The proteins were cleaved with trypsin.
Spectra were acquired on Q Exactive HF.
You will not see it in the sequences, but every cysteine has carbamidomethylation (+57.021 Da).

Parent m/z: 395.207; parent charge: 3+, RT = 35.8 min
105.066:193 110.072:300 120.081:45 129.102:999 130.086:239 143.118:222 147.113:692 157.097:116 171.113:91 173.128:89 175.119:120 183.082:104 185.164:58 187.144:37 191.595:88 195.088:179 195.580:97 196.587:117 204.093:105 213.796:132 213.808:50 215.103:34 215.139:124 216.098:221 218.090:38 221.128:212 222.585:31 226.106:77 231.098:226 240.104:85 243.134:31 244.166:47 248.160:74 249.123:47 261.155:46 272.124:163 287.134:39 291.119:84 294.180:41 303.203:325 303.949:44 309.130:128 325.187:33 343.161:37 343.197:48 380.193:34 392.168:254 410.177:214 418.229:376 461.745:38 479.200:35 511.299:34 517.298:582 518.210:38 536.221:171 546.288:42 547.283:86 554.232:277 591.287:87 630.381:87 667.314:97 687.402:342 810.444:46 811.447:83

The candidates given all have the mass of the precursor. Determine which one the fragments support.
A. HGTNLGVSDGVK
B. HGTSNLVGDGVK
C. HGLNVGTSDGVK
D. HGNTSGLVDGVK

D, which is HGNTSGLVDGVK.

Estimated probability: 99%
Assignments:
110.072 → H immonium
129.102 → y1-H2O
130.086 → y1-NH3
143.118 → int(GL-CO)
147.113 → y1
157.097 → int(GV)
171.113 → int(GL)
195.088 → b2
196.587 → b4-H2O²⁺
215.103 → int(VD)
216.098 → int(NT)
240.104 → b5-H2O²⁺
272.124 → int(VDG)
291.119 → b3-H2O
303.203 → y3
309.130 → b3
392.168 → b4-H2O
410.177 → b4
418.229 → y4
479.200 → b5-H2O
517.298 → y5
536.221 → b6-H2O
554.232 → b6
630.381 → y6
667.314 → b7
687.402 → y7